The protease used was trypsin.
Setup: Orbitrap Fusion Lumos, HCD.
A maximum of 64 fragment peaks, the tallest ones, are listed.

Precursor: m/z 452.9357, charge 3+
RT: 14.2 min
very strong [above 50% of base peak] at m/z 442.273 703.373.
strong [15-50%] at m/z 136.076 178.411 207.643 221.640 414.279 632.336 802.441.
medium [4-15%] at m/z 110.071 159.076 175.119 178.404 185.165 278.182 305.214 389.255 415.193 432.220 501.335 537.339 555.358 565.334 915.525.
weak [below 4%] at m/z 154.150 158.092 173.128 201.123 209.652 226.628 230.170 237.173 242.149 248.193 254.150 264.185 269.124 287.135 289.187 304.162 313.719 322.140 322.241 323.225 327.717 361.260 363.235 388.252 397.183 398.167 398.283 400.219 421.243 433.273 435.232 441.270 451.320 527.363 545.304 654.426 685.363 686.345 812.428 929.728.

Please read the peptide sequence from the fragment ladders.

A precursor at m/z 452.9357 with charge 3+ means a neutral mass of 1355.785 Da.

y ladder from the C-terminus, baseline water + proton = 19.018:
y1 175.119: +156.101 = R
y2 304.162: +129.043 = E
y3 432.220: +128.058 = Q
y4 545.304: +113.084 = L/I
y5 632.336: +87.032 = S
y6 703.373: +71.037 = A
y7 802.441: +99.068 = V
y8 915.525: +113.084 = L/I
Intact peptide (MH+) less the final y ion: 441.27 = H with the terminal +304.21

b ions: N-terminus first, starting mass one proton (1.007):
b1 442.273: +441.266 = H with the terminal +304.21
b2 555.358: +113.085 = L/I
b3 654.426: +99.068 = V

(tmtpro)-HIVASLQER is the matched peptide, and its calculated mass is 1355.785 Da. Telling L from I takes more than these masses.

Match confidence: firm, 99%
Ions assigned: 175.119 = y1, 304.162 = y2, 432.220 = y3, 545.304 = y4, 632.336 = y5, 703.373 = y6, 802.441 = y7, 915.525 = y8, 442.273 = b1, 221.640 = b1++, 555.358 = b2, 278.182 = b2++, 654.426 = b3, 327.717 = b3++, 363.235 = b4++, 158.092 = y1-NH3, 287.135 = y2-NH3, 415.193 = y3-NH3, 685.363 = y6-H2O, 686.345 = y6-NH3, 414.279 = a1, 527.363 = a2, 159.076 = int. AS, 173.128 = int. SL-CO, 201.123 = int. SL, 242.149 = int. LQ, 400.219 = int. ASLQ, 110.071 = imm. H, 305.214 = intact tag